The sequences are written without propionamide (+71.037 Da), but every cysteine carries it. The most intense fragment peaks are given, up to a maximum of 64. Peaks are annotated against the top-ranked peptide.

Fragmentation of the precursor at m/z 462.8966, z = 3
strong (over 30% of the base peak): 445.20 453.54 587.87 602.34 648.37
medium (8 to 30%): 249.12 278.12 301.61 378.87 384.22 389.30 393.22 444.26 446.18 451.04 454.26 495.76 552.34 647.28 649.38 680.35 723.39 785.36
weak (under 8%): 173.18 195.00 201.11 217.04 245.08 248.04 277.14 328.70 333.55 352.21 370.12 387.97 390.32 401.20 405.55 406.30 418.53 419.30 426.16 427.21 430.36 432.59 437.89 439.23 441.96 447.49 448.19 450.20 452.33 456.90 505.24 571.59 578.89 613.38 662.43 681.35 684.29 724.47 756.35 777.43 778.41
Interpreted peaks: 505.24 y4; 602.34 y5 +P; 301.61 y5(2+); 352.21 y6(2+) +T; 195.00 b2 +GH; 613.38 b6; 684.29 b7 +A; 785.36 b8 +T; 393.22 b8(2+); 495.76 y9-H2O(2+); 552.34 y10-H2O(2+); 587.87 y11-H2O(2+); 248.04 b3-H2O; 448.19 b5-H2O; 384.22 b8-H2O(2+)
Candidates:
* GHAISFATPDQSR	99%
Modifications: none; Cleavages seen: 5 of 12; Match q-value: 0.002; Observed mass: 1385.668 Da; Residues whose order the peaks leave open: G1-H2, A3-F6, D10-R13

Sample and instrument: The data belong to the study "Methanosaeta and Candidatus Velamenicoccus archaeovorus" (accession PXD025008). Recorded for this sample: run type: fraction series; organism: Methanosaeta and Candidatus Velamenicoccus archaeovorus (enrichment culture); material: cells; medium: methanogenic medium with limonene as carbon source; extract: 10 000 S pellet (10kS cells); fraction: gel slice 02. The peptides result from digestion with trypsin. Instrument = LTQ Orbitrap Velos; fragmentation = CID. Fragments were measured at unit resolution, so match them within 0.5 m/z.